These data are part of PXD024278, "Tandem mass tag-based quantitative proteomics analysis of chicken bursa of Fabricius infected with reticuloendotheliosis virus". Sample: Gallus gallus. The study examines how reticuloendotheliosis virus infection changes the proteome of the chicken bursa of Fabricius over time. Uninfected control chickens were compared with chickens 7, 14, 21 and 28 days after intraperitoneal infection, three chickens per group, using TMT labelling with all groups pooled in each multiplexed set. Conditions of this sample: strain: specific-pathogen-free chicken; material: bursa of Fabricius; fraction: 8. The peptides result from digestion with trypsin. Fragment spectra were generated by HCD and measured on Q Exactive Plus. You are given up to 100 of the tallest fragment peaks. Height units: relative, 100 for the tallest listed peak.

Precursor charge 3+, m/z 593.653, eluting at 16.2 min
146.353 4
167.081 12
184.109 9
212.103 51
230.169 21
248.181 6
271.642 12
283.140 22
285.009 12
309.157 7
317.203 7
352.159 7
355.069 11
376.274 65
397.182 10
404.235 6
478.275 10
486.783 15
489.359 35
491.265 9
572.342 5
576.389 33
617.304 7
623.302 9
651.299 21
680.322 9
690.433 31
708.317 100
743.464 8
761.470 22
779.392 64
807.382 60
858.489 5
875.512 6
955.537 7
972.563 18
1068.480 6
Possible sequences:
1. [TMT6plex]-SSSC[Carbamidomethyl]GVPNANSIK[TMT6plex]	0.99
Calculated monoisotopic mass: 1777.9398 Da; Explained intensity: 88%; Cleavages seen: 12 of 12; Species: Gallus gallus
Peak assignments: 708.317 -> b5; 376.274 -> y1; 779.392 -> a6; 807.382 -> b6; 212.103 -> internal PN; 489.359 -> y2; 576.389 -> y3; 690.433 -> y4; 283.140 -> internal PNA; 761.470 -> y5; 230.169 -> intact tag; 651.299 -> b4; 972.563 -> y7; 486.783 -> y7++; 397.182 -> internal PNAN; 478.275 -> y7-NH3++; 680.322 -> a5; 184.109 -> internal PN-CO; 491.265 -> b3; 623.302 -> a4; 743.464 -> y5-H2O; 317.203 -> b1; 955.537 -> y7-NH3; 875.512 -> y6; 404.235 -> b2; 858.489 -> y6-NH3